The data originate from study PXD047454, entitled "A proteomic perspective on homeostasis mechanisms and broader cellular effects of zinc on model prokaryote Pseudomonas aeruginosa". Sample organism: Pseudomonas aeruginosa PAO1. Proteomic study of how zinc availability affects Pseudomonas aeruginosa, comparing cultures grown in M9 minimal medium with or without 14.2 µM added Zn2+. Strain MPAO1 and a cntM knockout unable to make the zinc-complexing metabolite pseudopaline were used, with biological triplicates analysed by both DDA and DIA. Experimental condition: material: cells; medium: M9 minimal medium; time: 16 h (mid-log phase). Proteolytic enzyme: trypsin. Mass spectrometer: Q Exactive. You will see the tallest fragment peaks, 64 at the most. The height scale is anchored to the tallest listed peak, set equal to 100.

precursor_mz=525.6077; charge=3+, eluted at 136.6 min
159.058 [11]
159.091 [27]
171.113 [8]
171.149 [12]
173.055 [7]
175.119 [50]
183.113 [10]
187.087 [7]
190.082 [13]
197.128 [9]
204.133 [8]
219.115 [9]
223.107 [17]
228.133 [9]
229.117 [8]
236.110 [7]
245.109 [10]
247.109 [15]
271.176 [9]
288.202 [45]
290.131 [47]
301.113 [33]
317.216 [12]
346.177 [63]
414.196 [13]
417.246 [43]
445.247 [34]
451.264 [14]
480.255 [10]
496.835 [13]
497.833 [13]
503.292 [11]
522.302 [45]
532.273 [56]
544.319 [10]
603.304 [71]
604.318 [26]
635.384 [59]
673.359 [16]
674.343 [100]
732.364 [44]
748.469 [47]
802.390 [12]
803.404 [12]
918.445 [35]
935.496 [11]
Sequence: VVM(ox)VVEEVAADELR (confidence 99%)
Modified residues: oxidation on M3
Elemental formula: C67H115N17O24S
Theoretical neutral mass: 1573.8022 Da
Matched intensity: 49%
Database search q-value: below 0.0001
Protein: Pyruvate kinase (pykA, Q9HW72)
Protein positions: 132-145
Protein's organism: Pseudomonas aeruginosa
Order not fixed by the main ion series: V1-M3
Peaks accounted for: 674.343 y6, 603.304 y5, 346.177 b3, 532.273 y4, 175.119 y1, 288.202 y2, 417.246 y3, 445.247 b4, 673.359 b6, 247.109 internal VM(ox), 171.149 a2, 802.390 b7, 544.319 b5, 219.115 internal VM(ox)-CO, 271.176 y2-NH3, 171.113 internal VA, 229.117 internal VE